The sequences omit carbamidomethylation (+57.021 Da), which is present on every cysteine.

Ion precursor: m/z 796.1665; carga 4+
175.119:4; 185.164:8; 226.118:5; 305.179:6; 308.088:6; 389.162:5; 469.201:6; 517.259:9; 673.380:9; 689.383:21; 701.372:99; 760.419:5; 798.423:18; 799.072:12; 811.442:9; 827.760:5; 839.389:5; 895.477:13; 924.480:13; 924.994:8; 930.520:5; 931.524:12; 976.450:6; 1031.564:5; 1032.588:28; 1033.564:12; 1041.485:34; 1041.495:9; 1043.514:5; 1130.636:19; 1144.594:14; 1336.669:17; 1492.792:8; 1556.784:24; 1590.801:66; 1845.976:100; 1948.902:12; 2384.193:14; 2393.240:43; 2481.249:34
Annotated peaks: 226.118 [int. PQ], 305.179 [y(3)], 469.201 [int. PQQN(+0.98)], 517.259 [y(5)], 673.380 [a(7)], 689.383 [y(13)²⁺], 701.372 [b(7)], 798.423 [b(8)], 827.760 [y(24)³⁺], 895.477 [b(9)], 1336.669 [b(14)], 1492.792 [y(14)], 1845.976 [y(17)], 2384.193 [y(23)], 2481.249 [y(24)]
Possible sequences:
- TARPFGAPPPADSAPQQN(+0.98)GQPLRPLVPDASK	0.40
- anything else	0.60
Precursor neutral mass: 3180.637 Da

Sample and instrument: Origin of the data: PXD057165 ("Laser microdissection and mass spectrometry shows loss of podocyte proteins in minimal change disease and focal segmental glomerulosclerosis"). Taxonomy: Homo sapiens. Observational proteomic study comparing podocyte proteins in laser-microdissected glomeruli from kidney biopsies of adults with minimal change disease and primary focal segmental glomerulosclerosis against membranous nephropathy (proteinuric control) and time-zero kidney transplant biopsies (nonproteinuric control). Each case was processed and analysed separately by label-free LC-MS/MS. Sample conditions: material: kidney glomeruli (laser-microdissected, FFPE biopsy); clinical group: primary focal segmental glomerulosclerosis. enzyme=trypsin. Source instrument: Q Exactive.